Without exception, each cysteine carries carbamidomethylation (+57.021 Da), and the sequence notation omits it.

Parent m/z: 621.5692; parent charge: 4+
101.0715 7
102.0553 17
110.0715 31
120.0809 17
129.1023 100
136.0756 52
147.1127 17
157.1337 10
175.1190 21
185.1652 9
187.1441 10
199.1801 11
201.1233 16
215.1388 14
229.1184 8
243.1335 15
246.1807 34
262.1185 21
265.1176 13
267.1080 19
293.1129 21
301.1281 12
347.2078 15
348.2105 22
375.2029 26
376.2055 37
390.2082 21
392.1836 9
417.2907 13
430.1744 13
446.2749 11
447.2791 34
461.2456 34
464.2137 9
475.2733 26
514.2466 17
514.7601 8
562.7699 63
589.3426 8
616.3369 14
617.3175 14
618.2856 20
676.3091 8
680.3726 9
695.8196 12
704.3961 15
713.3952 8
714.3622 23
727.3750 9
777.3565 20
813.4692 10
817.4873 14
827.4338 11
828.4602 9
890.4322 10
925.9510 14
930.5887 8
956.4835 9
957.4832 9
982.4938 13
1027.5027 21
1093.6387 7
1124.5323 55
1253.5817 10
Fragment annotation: y1 (175.1190), y3 (390.2082), y4 (461.2456), y5 (589.3426), y9^2 (514.2466), y10 (1124.5323), y10^2 (562.7699), y11 (1253.5817), y12^2 (695.8196), y12^3 (464.2137), y13^2 (777.3565), y15^2 (890.4322), y16^2 (925.9510), y17^2 (982.4938), b6 (704.3961), b7 (817.4873), b9 (1093.6387), b11^2 (680.3726), y7-H2O^2 (392.1836), y11-H2O^2 (618.2856), b5-NH3 (616.3369), parent-NH3^4 (617.3175), int. EV-CO (201.1233), int. EV (229.1184), int. YE-CO (265.1176), int. HE (267.1080), int. YE (293.1129), int. YH (301.1281), int. YHE (430.1744), imm(Q) (101.0715), imm(E) (102.0553), imm(H) (110.0715), imm(Y) (136.0756)
Putative peptide: KYEVLALLYHEPPEDD(-h2o)KASQR
How sure: 0.40
Also possible: KYEVLALLYHEPPED(-h2o)DKASQR - 0.40; KYEVLALLYHEPPE(-h2o)DDKASQR - 0.10
These differ only in where the modification sits.
Observed mass: 2482.248 Da

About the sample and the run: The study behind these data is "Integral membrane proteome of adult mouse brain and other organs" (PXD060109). Sample: Mus musculus. Digestion was done with trypsin.